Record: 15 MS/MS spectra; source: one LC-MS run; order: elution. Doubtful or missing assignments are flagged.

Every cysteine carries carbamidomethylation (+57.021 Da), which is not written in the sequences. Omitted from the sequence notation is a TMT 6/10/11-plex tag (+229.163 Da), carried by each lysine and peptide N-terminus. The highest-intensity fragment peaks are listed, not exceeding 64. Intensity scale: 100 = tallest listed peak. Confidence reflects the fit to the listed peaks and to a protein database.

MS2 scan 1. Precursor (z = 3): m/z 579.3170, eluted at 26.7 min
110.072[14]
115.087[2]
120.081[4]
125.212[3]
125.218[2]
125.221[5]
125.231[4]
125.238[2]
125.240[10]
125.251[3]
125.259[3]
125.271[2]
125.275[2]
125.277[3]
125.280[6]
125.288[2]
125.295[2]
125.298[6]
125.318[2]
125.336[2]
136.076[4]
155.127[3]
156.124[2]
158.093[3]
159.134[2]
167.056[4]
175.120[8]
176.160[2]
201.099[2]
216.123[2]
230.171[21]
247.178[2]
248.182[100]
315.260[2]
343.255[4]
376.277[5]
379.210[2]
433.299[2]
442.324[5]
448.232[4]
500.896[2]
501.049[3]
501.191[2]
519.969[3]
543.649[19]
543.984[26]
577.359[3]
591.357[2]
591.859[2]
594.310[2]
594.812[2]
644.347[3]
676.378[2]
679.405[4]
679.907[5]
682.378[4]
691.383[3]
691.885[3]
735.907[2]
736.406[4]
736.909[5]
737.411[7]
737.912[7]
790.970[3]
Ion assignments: nothing assigned
Best match: unassigned

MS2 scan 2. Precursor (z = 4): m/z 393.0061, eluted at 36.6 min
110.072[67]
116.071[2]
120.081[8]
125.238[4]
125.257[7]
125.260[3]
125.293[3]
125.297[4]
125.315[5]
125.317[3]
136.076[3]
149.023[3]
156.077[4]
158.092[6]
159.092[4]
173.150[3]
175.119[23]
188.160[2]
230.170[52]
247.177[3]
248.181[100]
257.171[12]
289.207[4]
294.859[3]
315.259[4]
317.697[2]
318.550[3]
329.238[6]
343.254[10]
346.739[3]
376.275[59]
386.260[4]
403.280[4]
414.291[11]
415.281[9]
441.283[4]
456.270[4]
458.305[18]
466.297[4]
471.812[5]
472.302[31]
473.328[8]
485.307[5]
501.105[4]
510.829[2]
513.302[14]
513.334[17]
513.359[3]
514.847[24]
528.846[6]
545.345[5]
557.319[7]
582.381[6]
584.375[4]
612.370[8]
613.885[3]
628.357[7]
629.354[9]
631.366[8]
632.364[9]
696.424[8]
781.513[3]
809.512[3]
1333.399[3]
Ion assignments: 376.275: y1 +K, 513.334: y2 +H, 257.171: y2(2+), 613.885: y6(2+), 343.254: b1 +L, 415.281: b3(2+) +EK, 528.846: b5(2+) +NL, 315.259: a1, 110.072: immonium H, 230.170: intact tag
Best match: LEKNLHK
Match confidence: 0.70
Competing matches: another sequence or form 0.30

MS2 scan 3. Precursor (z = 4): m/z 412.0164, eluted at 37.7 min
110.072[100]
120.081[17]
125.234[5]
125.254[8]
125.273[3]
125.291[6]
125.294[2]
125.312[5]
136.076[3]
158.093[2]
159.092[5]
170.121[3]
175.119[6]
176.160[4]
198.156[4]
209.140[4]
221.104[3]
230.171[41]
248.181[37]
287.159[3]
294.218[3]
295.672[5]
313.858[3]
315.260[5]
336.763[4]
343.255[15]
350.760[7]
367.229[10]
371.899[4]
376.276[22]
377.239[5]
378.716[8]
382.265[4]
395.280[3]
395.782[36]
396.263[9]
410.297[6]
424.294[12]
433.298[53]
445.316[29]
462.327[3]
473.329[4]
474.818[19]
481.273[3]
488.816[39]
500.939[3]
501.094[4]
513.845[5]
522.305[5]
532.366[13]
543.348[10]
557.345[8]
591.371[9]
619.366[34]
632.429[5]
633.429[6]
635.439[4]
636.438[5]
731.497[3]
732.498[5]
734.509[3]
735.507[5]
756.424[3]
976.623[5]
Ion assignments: 376.276: y1 +K, 395.782: y3(2+) +GK, 445.316: y4(2+) +V, 513.845: y5(2+) +H, 343.255: b1 +L, 619.366: b3 +FE, 756.424: b4 +H, 378.716: b4(2+), 315.260: a1, 462.327: a2, 591.371: a3, 110.072: immonium H, 120.081: immonium F, 230.171: intact tag
Best match: LFEHVGKK
Match confidence: 0.75
Competing matches: another sequence or form 0.25

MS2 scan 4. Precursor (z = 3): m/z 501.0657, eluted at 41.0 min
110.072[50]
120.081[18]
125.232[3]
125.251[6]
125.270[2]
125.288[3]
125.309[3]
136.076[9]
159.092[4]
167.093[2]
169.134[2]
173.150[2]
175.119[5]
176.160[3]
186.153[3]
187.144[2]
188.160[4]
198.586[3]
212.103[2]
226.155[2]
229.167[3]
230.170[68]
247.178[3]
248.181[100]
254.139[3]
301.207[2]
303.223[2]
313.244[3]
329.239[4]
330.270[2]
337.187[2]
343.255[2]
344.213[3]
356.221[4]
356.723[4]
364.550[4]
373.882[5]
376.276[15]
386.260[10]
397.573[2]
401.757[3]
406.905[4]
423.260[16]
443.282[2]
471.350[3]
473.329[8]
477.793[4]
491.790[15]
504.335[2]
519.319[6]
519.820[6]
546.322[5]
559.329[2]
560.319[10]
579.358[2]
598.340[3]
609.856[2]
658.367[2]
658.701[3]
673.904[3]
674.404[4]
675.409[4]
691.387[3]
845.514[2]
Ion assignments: nothing assigned
Best match: no reliable match

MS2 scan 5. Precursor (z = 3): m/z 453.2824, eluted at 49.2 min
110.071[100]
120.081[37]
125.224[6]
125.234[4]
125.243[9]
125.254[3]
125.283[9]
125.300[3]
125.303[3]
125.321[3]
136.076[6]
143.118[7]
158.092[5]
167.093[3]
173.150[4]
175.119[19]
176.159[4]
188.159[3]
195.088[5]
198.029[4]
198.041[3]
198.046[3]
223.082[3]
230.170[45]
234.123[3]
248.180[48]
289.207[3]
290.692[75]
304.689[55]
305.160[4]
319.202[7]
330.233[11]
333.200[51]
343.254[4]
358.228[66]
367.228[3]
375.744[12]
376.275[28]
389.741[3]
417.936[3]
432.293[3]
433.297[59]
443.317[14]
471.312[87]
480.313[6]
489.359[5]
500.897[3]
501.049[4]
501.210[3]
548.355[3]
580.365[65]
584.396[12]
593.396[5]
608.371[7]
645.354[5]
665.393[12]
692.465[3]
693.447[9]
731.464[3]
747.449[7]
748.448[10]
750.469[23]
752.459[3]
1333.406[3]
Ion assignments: 376.275: y1 +K, 433.297: y2 +G, 580.365: y3 +F, 693.447: y4 +L, 750.469: y5 +G, 358.228: b1 +Q, 471.312: b2 +L, 608.371: b3 +H, 304.689: b3(2+), 665.393: b4 +G, 333.200: b4(2+), 389.741: b5(2+) +L, 367.228: y5-NH3(2+), 330.233: a1, 443.317: a2, 167.093: int HG-CO, 195.088: int HG, 110.071: immonium H, 120.081: immonium F, 230.170: intact tag
Best match: QLHGLFGK
Match confidence: 0.95

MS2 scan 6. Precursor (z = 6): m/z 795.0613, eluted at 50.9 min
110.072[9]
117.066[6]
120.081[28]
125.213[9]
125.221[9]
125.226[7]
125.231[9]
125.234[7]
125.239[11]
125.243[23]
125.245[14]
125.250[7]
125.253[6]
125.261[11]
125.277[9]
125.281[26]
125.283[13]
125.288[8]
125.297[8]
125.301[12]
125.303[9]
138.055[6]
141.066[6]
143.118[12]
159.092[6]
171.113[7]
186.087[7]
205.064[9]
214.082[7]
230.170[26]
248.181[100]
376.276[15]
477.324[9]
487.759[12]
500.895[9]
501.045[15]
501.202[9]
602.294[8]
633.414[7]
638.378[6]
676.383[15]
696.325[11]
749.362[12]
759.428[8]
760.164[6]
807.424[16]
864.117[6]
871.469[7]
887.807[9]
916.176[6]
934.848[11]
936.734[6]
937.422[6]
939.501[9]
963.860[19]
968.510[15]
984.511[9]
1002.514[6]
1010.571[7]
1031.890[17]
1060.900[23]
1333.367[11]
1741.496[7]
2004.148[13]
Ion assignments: nothing assigned
Best match: no confident match

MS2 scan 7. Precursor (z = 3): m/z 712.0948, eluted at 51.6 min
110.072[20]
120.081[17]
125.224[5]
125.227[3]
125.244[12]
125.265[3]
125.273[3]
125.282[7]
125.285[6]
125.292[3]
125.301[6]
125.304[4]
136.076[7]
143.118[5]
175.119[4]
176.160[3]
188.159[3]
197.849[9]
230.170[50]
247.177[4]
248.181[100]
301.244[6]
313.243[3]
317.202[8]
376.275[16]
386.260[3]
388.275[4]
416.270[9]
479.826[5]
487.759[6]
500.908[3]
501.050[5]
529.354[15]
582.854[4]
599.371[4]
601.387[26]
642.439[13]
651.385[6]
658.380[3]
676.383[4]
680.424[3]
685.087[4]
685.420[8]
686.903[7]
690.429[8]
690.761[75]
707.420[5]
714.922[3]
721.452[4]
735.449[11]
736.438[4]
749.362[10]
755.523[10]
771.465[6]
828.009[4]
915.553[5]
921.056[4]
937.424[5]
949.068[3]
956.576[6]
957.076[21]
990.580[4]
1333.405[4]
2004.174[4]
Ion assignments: 376.275: y1 +K, 601.387: y3 +PQ, 479.826: y4(2+) +K, 317.202: b1 +S, 416.270: b2 +V, 529.354: b3 +L, 642.439: b4 +L, 755.523: b5 +L, 915.553: b6 +C, 388.275: a2, 690.761: precursor-CH4SO(3+), 230.170: intact tag
Best match: SVLLLCNM(+15.99)KPQK
Match confidence: 0.99

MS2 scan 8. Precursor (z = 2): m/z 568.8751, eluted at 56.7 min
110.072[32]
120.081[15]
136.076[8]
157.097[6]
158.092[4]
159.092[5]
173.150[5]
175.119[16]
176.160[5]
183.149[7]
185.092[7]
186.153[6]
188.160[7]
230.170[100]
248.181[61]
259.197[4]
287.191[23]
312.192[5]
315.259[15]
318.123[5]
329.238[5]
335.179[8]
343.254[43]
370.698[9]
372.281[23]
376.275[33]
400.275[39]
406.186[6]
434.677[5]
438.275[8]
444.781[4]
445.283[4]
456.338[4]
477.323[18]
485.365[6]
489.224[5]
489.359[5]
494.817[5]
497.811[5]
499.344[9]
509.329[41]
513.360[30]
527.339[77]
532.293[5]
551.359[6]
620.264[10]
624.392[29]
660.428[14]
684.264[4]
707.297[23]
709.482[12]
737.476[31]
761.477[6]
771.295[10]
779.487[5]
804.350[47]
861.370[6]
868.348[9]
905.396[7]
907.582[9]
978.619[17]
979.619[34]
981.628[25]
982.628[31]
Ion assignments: 175.119: y1 +R, 287.191: b1 +G, 400.275: b2 +L, 513.360: b3 +L, 158.092: y1-NH3, 259.197: a1, 372.281: a2, 485.365: a3, 110.072: immonium H, 230.170: intact tag
Best match: GLLHRRR
Match confidence: 0.30
Competing matches: another sequence or form 0.70

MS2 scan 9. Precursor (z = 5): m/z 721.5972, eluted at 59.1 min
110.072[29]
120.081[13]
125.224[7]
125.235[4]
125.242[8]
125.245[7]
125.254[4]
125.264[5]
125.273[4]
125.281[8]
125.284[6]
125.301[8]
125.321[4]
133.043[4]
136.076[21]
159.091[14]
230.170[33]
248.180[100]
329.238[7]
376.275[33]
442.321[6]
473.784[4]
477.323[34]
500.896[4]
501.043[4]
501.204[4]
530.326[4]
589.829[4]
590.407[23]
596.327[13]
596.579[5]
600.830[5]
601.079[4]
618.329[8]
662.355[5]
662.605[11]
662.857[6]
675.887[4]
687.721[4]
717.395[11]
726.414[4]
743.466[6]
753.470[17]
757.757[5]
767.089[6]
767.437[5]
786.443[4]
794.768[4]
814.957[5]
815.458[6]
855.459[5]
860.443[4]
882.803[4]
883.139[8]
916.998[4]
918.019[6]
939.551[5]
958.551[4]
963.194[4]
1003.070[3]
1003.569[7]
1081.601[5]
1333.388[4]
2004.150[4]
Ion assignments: nothing assigned
Best match: not identified

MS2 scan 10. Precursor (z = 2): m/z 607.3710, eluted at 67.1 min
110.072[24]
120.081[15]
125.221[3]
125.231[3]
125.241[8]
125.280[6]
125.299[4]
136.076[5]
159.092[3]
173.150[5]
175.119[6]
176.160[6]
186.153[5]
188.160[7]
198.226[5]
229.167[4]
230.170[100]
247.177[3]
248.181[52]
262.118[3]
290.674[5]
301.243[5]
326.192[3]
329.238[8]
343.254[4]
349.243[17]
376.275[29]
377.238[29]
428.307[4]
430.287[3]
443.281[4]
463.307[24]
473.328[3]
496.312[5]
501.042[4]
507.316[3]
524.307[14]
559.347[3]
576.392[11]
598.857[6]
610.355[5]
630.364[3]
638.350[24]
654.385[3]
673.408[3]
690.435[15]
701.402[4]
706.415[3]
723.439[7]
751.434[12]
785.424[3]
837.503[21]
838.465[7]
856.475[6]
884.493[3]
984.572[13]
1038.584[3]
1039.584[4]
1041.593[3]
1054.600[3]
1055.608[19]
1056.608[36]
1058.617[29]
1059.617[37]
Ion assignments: nothing assigned
Best match: no reliable match

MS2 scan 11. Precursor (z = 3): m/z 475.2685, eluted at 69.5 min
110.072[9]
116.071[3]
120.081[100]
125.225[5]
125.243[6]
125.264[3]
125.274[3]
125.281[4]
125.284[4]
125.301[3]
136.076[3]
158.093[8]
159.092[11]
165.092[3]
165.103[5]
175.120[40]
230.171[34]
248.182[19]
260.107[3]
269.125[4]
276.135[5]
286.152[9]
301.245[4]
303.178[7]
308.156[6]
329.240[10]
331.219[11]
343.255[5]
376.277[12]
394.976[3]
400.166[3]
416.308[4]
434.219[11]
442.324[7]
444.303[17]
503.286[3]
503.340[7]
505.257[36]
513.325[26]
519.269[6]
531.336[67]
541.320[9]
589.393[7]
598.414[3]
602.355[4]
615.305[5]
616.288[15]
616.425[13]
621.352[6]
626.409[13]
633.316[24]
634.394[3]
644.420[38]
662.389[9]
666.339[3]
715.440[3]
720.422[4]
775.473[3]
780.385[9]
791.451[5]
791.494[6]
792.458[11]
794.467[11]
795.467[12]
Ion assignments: 175.120: y1 +R, 303.178: y2 +Q, 434.219: y3 +M, 505.257: y4 +A, 633.316: y5 +Q, 780.385: y6 +F, 331.219: b1 +T, 444.303: b2 +I, 531.336: b3 +S, 644.420: b4 +L, 791.494: b5 +F, 158.093: y1-NH3, 286.152: y2-NH3, 616.288: y5-NH3, 513.325: b3-H2O, 626.409: b4-H2O, 416.308: a2, 503.340: a3, 616.425: a4, 260.107: int MQ, 276.135: int FQ, 120.081: immonium F, 230.171: intact tag
Best match: TISLFQAMQR
Match confidence: 0.99

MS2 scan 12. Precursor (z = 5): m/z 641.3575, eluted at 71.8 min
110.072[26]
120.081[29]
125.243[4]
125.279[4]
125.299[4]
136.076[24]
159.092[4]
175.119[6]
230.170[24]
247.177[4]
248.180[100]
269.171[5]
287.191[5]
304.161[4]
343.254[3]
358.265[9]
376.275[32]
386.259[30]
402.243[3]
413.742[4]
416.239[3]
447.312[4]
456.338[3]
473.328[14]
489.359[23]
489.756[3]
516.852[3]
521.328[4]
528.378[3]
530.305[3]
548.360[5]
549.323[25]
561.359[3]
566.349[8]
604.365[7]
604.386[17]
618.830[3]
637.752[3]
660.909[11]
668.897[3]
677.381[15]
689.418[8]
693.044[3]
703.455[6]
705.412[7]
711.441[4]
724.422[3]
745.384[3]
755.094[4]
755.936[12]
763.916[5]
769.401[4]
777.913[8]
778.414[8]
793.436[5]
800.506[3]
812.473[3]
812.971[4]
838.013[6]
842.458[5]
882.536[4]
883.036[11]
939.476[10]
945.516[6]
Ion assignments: nothing assigned
Best match: unknown

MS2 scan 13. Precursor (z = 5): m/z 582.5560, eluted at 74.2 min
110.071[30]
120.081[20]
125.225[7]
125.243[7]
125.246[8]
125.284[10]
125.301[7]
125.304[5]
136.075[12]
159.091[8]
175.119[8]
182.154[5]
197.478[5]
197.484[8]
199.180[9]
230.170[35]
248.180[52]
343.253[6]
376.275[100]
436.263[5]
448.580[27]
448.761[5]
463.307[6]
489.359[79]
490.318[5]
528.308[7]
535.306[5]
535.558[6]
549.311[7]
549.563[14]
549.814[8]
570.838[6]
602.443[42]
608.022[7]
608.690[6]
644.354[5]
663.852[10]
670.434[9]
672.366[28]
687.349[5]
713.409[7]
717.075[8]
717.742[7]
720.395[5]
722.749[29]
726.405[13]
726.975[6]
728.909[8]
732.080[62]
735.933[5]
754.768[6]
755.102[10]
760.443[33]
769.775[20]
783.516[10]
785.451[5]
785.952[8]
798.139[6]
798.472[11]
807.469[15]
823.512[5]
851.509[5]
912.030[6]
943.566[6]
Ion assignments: 376.275: y1 +K, 489.359: y2 +I, 602.443: y3 +L, 670.434: y10(2+), 726.975: y11(2+) +I, 783.516: y12(2+) +L, 644.354: b3 +REE, 672.366: b9(2+), 448.580: b9(3+), 728.909: b10(2+) +L, 785.451: b11(2+) +I, 732.080: b17(3+), 769.775: b18(3+) +I, 807.469: b19(3+) +L, 448.761: b5-NH3(2+), 663.852: b9-NH3(2+), 720.395: b10-NH3(2+), 120.081: immonium F, 230.170: intact tag, 785.952: b11(2+) isotope
Best match: REELRPFADLILRPSNGILIK
Match confidence: 0.90

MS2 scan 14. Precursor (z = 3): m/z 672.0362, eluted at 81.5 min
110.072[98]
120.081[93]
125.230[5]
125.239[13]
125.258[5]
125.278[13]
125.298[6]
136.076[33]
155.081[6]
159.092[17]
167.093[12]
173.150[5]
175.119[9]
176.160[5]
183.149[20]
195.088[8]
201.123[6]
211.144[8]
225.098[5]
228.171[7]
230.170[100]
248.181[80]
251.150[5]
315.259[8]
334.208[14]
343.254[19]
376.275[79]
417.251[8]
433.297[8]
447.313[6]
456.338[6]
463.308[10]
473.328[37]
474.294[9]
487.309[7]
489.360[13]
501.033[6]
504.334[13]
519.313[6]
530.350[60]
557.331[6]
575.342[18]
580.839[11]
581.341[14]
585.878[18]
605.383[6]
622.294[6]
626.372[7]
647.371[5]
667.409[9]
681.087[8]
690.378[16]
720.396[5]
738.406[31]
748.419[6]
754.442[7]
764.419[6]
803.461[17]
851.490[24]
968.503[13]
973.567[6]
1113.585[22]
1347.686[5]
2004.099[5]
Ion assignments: 376.275: y1 +K, 473.328: y2 +P, 530.350: y3 +G, 667.409: y4 +H, 334.208: y4(2+), 754.442: y5 +S, 343.254: b1 +I, 474.294: b2 +M, 575.342: b3 +T, 738.406: b4 +Y, 851.490: b5 +L, 1113.585: b7 +FD, 1347.686: b9 +FS, 557.331: b3-H2O, 720.396: b4-H2O, 315.259: a1, 155.081: int GP, 167.093: int HG-CO, 195.088: int HG, 225.098: int SH, 110.072: immonium H, 120.081: immonium F, 136.076: immonium Y, 230.170: intact tag
Best match: IMTYLFDFSHGPK
Match confidence: 0.99

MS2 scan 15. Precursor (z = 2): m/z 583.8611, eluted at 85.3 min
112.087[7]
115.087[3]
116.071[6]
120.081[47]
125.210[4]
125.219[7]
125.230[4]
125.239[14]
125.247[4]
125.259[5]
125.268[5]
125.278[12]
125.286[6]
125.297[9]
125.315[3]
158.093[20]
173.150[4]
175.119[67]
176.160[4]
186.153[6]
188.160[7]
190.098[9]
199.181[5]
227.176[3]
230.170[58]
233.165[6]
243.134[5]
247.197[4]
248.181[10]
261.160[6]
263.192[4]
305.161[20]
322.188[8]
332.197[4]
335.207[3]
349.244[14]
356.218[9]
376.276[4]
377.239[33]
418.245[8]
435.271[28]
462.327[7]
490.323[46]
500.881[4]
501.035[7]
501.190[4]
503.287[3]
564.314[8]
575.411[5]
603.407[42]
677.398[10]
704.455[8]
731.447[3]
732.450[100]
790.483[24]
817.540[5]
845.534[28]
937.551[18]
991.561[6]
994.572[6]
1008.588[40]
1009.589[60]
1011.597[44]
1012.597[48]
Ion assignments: 175.119: y1 +R, 322.188: y2 +F, 435.271: y3 +L, 564.314: y4 +E, 677.398: y5 +I, 790.483: y6 +L, 377.239: b1 +F, 490.323: b2 +L, 603.407: b3 +I, 732.450: b4 +E, 845.534: b5 +L, 158.093: y1-NH3, 305.161: y2-NH3, 418.245: y3-NH3, 349.244: a1, 462.327: a2, 575.411: a3, 704.455: a4, 817.540: a5, 199.181: int LI-CO, 227.176: int LI, 233.165: int LF-CO, 243.134: int IE, 261.160: int LF, 356.218: int LIE, 503.287: int IELF, 112.087: immonium R-NH3, 120.081: immonium F, 230.170: intact tag
Best match: FLIELFR
Match confidence: 0.95

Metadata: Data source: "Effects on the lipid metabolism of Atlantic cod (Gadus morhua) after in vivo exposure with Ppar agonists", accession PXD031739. This one is from Gadus morhua. Sample details: material: liver. Proteins were digested with trypsin. Acquisition details: instrument Q Exactive, fragmentation HCD.